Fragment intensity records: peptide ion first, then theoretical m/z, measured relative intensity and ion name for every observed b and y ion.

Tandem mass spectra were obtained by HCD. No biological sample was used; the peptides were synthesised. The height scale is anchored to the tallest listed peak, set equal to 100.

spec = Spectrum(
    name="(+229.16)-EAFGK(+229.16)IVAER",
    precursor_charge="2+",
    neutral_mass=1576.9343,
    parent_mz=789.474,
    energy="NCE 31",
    mz_values=[175.1190,359.2128,375.1987,430.2499,474.2671,574.8531,577.3184,587.3511,602.3787,610.3716,634.3398,637.8973,702.4186,944.6090,991.5977,1001.6305,1104.6818,1148.6989,1203.7501,1219.7361,1274.7872,1403.8298],
    intensity_values=[72,46,9,29,11,11,14,14,32,61,5,16,46,9,20,28,14,35,24,68,8,100],
    label=["y1","b1","y3","b2","y4","y8++","b3","y5","b7++","y9++","b4","b8++","b9++","y6","b5","y7","b6","y8","b7","y9","b8","b9"]
)

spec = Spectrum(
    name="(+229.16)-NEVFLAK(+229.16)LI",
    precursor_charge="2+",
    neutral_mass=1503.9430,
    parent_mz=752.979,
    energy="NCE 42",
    mz_values=[344.2131,473.2557,572.3242,602.4438,630.8895,673.4810,687.4315,719.3926,786.5651,832.4766,903.5137,933.6335,1032.7019,1161.7445],
    intensity_values=[40,100,70,24,30,27,6,67,13,42,27,14,6,3],
    label=["b1","b2","b3","y3","b7++","y4","b8++","b4","y5","b5","b6","y6","y7","y8"]
)

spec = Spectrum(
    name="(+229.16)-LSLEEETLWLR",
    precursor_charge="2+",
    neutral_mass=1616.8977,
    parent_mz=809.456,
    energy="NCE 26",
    mz_values=[175.1190,288.2030,343.2543,430.2863,474.2823,543.3704,587.3664,672.4130,688.4141,801.4556,817.4567,930.4982,946.4993,1031.5458,1075.5419,1144.6299,1188.6259,1275.6580,1330.7092,1443.7932],
    intensity_values=[63,10,80,27,13,22,9,37,51,38,29,48,37,25,28,58,21,100,29,42],
    label=["y1","y2","b1","b2","y3","b3","y4","b4","y5","b5","y6","b6","y7","b7","y8","b8","y9","y10","b9","b10"]
)

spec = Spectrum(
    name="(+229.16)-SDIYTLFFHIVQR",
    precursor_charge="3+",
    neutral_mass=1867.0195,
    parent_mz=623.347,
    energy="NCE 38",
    mz_values=[175.1190,303.1775,317.2022,326.6981,400.2323,402.2459,432.2292,473.7665,515.3300,530.3085,545.3132,580.8324,652.3889,662.3641,677.3557,708.3766,733.8977,783.4319,799.4573,809.4243,922.5083,946.5258,1059.6099,1069.5768,1160.6575,1216.6451,1323.7208],
    intensity_values=[37,14,4,64,17,62,58,11,92,4,91,1,100,2,6,65,2,2,72,79,47,50,13,24,7,9,1],
    label=["y1","y2","b1","y5++","y6++","y3","b2","y7++","y4","y8++","b3","y9++","y5","y10++","b9++","b4","b10++","b11++","y6","b5","b6","y7","y8","b7","y9","b8","y10"]
)

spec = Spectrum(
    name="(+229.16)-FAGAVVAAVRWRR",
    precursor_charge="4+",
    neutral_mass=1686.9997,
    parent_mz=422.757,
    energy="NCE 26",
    mz_values=[175.1190,305.5192,338.5420,371.5648,377.2386,386.7381,395.2439,414.2510,448.2757,457.7752,505.2972,507.3094,556.8436,576.3343,592.3622,620.8729,675.4027],
    intensity_values=[7,2,23,12,4,2,3,2,3,74,27,100,20,62,3,2,25],
    label=["y1","y7+++","y8+++","y9+++","b1","y5++","y10+++","y11+++","b2","y7++","b3","y8++","y9++","b4","y10++","y11++","b5"]
)

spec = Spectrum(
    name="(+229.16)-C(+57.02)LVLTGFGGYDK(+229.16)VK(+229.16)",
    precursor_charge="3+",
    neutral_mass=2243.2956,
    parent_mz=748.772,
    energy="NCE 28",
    mz_values=[376.2757,390.2009,416.8047,474.3181,475.3441,503.2849,555.8498,584.3605,602.3533,612.8713,686.4055,714.9162,715.4374,765.4401,816.4851,821.9821,871.5163,873.5065,885.4866,928.0583,935.0209,1020.5750,1412.7081],
    intensity_values=[20,19,100,8,6,17,6,8,27,10,7,19,28,28,9,34,21,5,6,19,12,4,11],
    label=["y1","b1","y3++","y4++","y2","b2","y5++","y6++","b3","y7++","y8++","y9++","b4","y10++","b5","y11++","y12++","b6","b12++","y13++","b13++","b7","b11"]
)

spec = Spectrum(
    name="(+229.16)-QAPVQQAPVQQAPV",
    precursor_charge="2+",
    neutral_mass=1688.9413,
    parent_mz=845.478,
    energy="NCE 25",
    mz_values=[215.1390,286.1761,358.2288,414.2347,429.2659,542.2933,625.3871,738.4145,753.4457,809.4516,881.5042,952.5413,1148.6625,1276.7211,1404.7797,1475.8168],
    intensity_values=[74,13,3,3,8,3,7,100,6,3,14,64,14,7,8,26],
    label=["y2","y3","b1","y4","b2","y5","b4","y7","b5","y8","b6","b7","b9","b10","b11","b12"]
)

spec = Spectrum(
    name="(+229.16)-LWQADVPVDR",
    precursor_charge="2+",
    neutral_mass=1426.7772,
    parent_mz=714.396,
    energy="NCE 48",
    mz_values=[175.1190,290.1459,343.2543,389.2143,486.2671,529.3336,585.3355,657.3922,700.3624,728.4293,843.4562,899.4581,942.5247,1085.5375],
    intensity_values=[100,8,53,4,25,19,48,17,1,7,35,2,2,2],
    label=["y1","y2","b1","y3","y4","b2","y5","b3","y6","b4","b5","y8","b6","y9"]
)

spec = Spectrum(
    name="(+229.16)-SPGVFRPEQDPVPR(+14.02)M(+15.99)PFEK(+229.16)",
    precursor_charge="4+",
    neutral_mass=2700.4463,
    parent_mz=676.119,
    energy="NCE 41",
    mz_values=[317.2022,375.2234,376.2757,437.2608,471.2765,505.3183,550.3085,570.3448,582.3259,602.6669,614.3378,652.3867,671.8513,680.3864,717.4133,720.3777,749.4395,769.9119,818.4382,1163.5962],
    intensity_values=[28,5,17,11,10,10,13,21,3,1,7,9,100,8,6,8,23,14,2,2],
    label=["b1","y4++","y1","b6++","b3","y2","b8++","b4","y7++","b14+++","b9++","y3","b10++","y9++","b5","b11++","y4","b12++","b13++","b18++"]
)

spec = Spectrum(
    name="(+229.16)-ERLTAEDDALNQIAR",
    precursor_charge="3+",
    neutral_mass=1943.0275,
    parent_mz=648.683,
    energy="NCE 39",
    mz_values=[175.1190,246.1561,258.1606,314.7026,365.2265,400.7450,465.2663,487.2987,515.3139,522.7798,580.2933,601.3416,615.8118,672.3538,714.4257,729.3753,785.4628,793.4046,800.4828,849.9467,885.4652,900.4897,929.5254,1015.5167,1044.5522,1144.5593,1159.5792,1215.5964,1230.6163,1316.6440],
    intensity_values=[40,11,14,1,5,4,14,15,1,53,100,37,54,25,17,22,33,12,1,1,4,18,1,8,1,3,6,2,3,1],
    label=["y1","y2","b2++","b3++","b4++","b5++","b6++","y4","b2","b7++","b8++","y5","b9++","b10++","y6","b11++","y7","b12++","b5","b13++","b14++","y8","b6","y9","b7","y10","b8","y11","b9","y12"]
)

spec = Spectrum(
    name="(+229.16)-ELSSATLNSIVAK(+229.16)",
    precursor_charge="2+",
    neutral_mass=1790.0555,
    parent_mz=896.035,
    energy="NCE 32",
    mz_values=[359.2128,376.2757,447.3128,472.2969,546.3813,559.3289,646.3609,659.4653,717.3980,746.4974,818.4457,860.5403,931.5298,973.6243,1045.5728,1074.6720,1132.6047,1145.7091,1232.7412,1245.6888,1319.7732,1344.7572,1415.7943,1432.8573],
    intensity_values=[78,86,100,53,77,42,36,20,47,34,58,51,35,30,31,35,41,18,22,30,34,36,21,23],
    label=["b1","y1","y2","b2","y3","b3","b4","y4","b5","y5","b6","y6","b7","y7","b8","y8","b9","y9","y10","b10","y11","b11","b12","y12"]
)

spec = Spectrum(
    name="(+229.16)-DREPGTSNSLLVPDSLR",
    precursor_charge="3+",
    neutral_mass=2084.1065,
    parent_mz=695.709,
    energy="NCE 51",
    mz_values=[175.1190,251.1528,288.2030,294.1610,315.6741,345.1971,364.2004,375.2350,392.7112,443.2350,486.7510,490.2620,501.2982,543.7725,587.3148,630.3409,643.8306,727.3936,799.4672,885.4628,972.4948,1086.5377,1173.5697],
    intensity_values=[100,22,9,2,7,29,3,82,5,4,11,12,14,32,34,11,2,1,5,1,3,4,2],
    label=["y1","b2++","y2","y5++","b3++","b1","b4++","y3","b5++","b6++","b7++","y4","b2","b8++","y5","b3","b10++","b4","y7","b6","b7","b8","b9"]
)

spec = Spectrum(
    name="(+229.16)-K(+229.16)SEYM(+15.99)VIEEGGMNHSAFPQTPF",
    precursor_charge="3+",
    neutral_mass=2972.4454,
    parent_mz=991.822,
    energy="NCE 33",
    mz_values=[166.0863,263.1390,364.1867,402.2550,483.7867,557.3044,587.4281,589.2980,606.8386,663.3806,727.9019,736.3665,792.4232,803.5027,820.9339,849.4446,914.9649,966.5660,971.9864,1031.4945,1040.5159,1084.0319,1113.6014,1119.5504,1193.0846,1212.6699,1305.6403,1325.7539,1454.7965],
    intensity_values=[4,100,26,7,7,21,6,14,24,18,13,3,9,5,4,14,6,4,15,2,8,11,4,14,19,4,3,3,3],
    label=["y1","y2","y3","b3++","b4++","b5++","b1","y5","b6++","b7++","b8++","y6","b9++","b3","b10++","b11++","b12++","b4","b13++","y9","b14++","b15++","b5","b16++","b17++","b6","b19++","b7","b8"]
)